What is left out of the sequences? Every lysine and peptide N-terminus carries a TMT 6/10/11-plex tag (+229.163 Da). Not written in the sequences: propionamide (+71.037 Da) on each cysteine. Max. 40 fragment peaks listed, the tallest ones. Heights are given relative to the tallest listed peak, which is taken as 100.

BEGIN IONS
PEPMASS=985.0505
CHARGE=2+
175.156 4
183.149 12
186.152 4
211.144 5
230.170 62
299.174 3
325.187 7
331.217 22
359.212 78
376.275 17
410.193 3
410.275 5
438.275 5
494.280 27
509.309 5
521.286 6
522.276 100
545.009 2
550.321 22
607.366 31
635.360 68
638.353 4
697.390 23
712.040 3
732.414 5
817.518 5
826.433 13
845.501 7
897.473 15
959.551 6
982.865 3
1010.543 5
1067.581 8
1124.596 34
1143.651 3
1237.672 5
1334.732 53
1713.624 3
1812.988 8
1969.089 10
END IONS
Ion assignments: y1+ +K 376.275, y2+ +C 550.321, y3+ +F 697.390, y4+ +E 826.433, y5+ +A 897.473, y6+ +L 1010.543, y7+ +G 1067.581, y8+ +G 1124.596, y9+ +I 1237.672, y10+ +P 1334.732, b1+ +E 359.212, b2+ +Y 522.276, b3+ +L 635.360, b4+ +P 732.414, b5+ +I 845.501, b7+ +GG 959.551, b9+ +LA 1143.651, a1+ 331.217, a2+ 494.280, a3+ 607.366, precursor+ 1969.089, int. LP-CO 183.149, int. LP 211.144, int. PIGG 325.187, int. PIGGLA 509.309, cleaved tag 230.170
Potential peptides:
  EYLPIGGLAEFCK (confident, 99%)
Mods: only the fixed ones | Precursor error: +3.5 ppm | Share of listed intensity explained: 92% | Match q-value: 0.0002 | From protein: Aspartate aminotransferase, mitochondrial (Got2, P05202) | Residues: 95-107 | Protein's organism: Mus musculus | Measured neutral mass: 1968.086 Da | Residues whose order the peaks leave open: none

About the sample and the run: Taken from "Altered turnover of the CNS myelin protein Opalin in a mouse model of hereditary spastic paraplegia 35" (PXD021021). Organism of origin: Mus musculus. Sample details: material: brain myelin; mixed conditions: wild type and FA2H knockout at 6, 13 and 17 months. Protease: trypsin. Acquisition instrument: LTQ Orbitrap Velos. Processing: isotope clusters collapsed and converted to charge 1; other peaks left as measured.